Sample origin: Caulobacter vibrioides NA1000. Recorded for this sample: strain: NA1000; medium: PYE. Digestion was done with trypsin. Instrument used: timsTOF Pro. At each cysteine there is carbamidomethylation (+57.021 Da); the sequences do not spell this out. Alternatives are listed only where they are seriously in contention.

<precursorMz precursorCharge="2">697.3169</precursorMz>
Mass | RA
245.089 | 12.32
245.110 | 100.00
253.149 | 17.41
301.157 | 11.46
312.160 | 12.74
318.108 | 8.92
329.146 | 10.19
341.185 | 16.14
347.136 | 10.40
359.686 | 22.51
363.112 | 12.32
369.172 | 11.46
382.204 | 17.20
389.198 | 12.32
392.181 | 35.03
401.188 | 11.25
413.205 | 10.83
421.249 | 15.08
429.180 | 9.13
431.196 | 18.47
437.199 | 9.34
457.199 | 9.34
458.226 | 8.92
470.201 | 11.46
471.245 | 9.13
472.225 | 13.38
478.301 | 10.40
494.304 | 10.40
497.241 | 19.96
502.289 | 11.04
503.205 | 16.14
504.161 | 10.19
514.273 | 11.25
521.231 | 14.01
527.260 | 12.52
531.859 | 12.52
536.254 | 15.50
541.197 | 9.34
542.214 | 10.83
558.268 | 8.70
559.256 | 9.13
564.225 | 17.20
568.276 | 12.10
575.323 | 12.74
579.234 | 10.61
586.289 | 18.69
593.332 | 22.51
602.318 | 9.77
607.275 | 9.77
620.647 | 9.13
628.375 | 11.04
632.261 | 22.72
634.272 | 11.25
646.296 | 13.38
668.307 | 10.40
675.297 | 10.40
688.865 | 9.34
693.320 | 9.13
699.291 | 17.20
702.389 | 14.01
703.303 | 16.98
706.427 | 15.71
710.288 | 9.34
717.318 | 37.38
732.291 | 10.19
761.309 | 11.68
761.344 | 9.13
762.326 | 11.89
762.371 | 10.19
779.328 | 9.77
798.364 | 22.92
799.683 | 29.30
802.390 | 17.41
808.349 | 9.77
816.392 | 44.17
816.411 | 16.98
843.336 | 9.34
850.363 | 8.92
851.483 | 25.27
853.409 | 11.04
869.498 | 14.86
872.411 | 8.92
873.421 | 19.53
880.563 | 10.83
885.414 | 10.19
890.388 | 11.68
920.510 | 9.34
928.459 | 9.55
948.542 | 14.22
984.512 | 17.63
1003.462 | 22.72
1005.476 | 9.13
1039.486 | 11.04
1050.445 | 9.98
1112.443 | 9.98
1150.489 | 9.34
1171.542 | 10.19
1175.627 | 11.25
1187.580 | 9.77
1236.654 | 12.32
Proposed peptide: ADLASQMVGEFPE - 99%
Modified residues: none
Chemical formula: C60H92N14O22S
Calculated monoisotopic mass: 1392.6231 Da
Precursor error: -2.8 ppm
Intensity explained: 24%
Bond coverage: 7 of 12
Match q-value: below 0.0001
Taxon: Caulobacter vibrioides
Cleavage: one end was not made by the enzyme
Order taken from the database: A1-S5, P12-E13
Ion assignments:
m/z 245.110: y2
m/z 816.392: b8
m/z 717.318: b7
m/z 392.181: y3
m/z 873.421: b9
m/z 586.289: b6
m/z 431.196: int(GEFP)
m/z 503.205: y4-H2O
m/z 521.231: y4
m/z 568.276: b6-H2O
m/z 347.136: int(SQM)
m/z 808.349: y7
m/z 458.226: b5